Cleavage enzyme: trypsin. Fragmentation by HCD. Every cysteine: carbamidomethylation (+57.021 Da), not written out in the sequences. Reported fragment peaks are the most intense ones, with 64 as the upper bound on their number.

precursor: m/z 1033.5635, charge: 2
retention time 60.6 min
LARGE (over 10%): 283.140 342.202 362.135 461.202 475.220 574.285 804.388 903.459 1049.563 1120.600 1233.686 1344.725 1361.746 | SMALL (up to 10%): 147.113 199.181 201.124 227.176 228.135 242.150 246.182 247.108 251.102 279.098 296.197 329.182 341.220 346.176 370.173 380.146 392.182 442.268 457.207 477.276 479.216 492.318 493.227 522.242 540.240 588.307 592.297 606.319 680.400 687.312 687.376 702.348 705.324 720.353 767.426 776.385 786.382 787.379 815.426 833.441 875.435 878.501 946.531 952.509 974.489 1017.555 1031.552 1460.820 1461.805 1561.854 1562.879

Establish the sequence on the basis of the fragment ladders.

Neutral mass 2065.112 Da (precursor m/z 1033.5635, 2+).

Starting from water plus a proton (19.018), the y series reads from the C-terminus:
y1 147.113: +128.095 = K
y2 246.182: +99.069 = V
y4 492.318: +246.136 = a gap, perhaps F + V
y6 680.400: +188.082 = a gap, perhaps S + T
y7 767.426: +87.026 = S
y9 952.509: +185.083 = a gap, perhaps A + N, or G + Q
y10 1049.563: +97.054 = P
y11 1120.600: +71.037 = A
y12 1233.686: +113.086 = L/I
y13 1361.746: +128.060 = Q
y14 1460.820: +99.074 = V
y15 1561.854: +101.034 = T
Last y ion to MH+: 504.27 = a gap that this step does not resolve

Reading from the N-terminal end, the b series starts at a proton (1.007):
b2 227.176: +226.169 = a gap consistent with L/I + L/I
b3 342.202: +115.026 = D
b5 606.319: +264.117 = a gap, perhaps T + Y
b7 833.441: +227.122 = a gap, perhaps A + R, or L/I + N, or Q + V
b8 946.531: +113.090 = L/I
b9 1017.555: +71.024 = A

From b 342.202, y 1561.854 and the neutral mass: 163.07 = Y

The steps fix {226.169}DYTVQLAP{185.083}S{188.082}{246.136}VK, where a mass stands for residues that they leave open. Read L as L or I.

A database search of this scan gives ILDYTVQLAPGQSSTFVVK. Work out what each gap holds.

Gap 226.169 -> IL (226.168)
Gap 185.083 -> GQ (185.080)
Gap 188.082 -> ST (188.080)
Gap 246.136 -> FV (246.137)
The whole peptide comes to 2065.110 Da, against 2065.112 measured.

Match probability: 99%
Labelled peaks:
  147.113 y1+
  199.181 a2+
  201.124 int. TV
  227.176 b2+
  228.135 int. VQ
  242.150 int. QL
  246.182 y2+
  251.102 int. DY-CO
  279.098 int. DY
  283.140 int. PGQ
  329.182 int. TVQ
  341.220 int. VQL
  342.202 b3+
  362.135 int. DYT-H2O
  370.173 int. PGQS
  380.146 int. DYT
  392.182 int. LDY
  442.268 int. TVQL
  457.207 int. PGQSS
  479.216 int. DYTV
  492.318 y4+
  493.227 int. LDYT
  588.307 b5-H2O+
  606.319 b5+
  680.400 y6+
  687.376 b6-H2O+
  767.426 y7+
  815.426 b7-H2O+
  833.441 b7+
  946.531 b8+
  952.509 y9+
  1017.555 b9+
  1031.552 y10-H2O+
  1049.563 y10+
  1120.600 y11+
  1233.686 y12+
  1344.725 y13-NH3+
  1361.746 y13+
  1460.820 y14+
  1561.854 y15+